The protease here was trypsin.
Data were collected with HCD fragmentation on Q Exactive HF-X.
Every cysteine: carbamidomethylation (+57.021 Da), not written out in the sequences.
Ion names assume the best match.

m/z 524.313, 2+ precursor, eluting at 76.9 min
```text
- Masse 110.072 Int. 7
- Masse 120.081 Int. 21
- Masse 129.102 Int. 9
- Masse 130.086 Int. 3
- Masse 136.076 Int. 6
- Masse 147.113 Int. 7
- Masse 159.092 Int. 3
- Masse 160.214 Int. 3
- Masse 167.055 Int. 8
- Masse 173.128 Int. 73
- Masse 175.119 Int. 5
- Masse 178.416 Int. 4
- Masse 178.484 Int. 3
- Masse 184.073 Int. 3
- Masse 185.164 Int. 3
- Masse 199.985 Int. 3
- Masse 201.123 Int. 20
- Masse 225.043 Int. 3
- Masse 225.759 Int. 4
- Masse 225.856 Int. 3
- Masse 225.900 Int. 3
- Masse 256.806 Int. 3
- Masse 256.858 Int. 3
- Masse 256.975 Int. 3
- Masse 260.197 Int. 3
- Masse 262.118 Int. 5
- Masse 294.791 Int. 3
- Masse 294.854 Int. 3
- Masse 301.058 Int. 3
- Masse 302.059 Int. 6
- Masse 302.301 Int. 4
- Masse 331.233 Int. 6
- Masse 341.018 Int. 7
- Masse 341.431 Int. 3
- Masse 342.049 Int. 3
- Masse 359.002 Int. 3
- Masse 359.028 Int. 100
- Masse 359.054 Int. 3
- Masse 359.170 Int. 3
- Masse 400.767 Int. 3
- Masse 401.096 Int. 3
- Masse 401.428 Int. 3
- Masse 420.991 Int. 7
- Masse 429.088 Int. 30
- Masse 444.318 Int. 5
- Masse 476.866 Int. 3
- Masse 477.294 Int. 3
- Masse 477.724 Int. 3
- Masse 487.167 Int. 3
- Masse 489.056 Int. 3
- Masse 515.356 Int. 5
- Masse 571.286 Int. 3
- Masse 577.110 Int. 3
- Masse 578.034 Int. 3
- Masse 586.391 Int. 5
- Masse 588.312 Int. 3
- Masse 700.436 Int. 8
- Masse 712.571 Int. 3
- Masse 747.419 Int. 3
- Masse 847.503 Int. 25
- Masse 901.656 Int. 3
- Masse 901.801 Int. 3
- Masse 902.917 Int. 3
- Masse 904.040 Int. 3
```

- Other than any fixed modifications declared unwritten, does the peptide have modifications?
  Modifications to report: none.

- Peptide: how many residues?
  Number of residues: 10.

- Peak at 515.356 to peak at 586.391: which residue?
  A difference of 71.035 is observed; it matches alanine (A), residue mass 71.037.

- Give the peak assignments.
  147.113 -> y1 +K, 260.197 -> y2 +L, 331.233 -> y3 +A, 444.318 -> y4 +L, 515.356 -> y5 +A, 586.391 -> y6 +A, 700.436 -> y7 +N, 847.503 -> y8 +F, 201.123 -> b2 +TV, 129.102 -> y1-H2O, 130.086 -> y1-NH3, 173.128 -> a2, 120.081 -> immonium F

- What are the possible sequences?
  TVFNAALALK, almost certain, 99%

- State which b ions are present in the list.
  b2.

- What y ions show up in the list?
  y1, y2, y3, y4, y5, y6, y7 and y8.

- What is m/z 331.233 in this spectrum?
  m/z 331.233 is y3: the last 3 residues (ALK), charge 1+.

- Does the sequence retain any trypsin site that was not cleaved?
  No missed sites.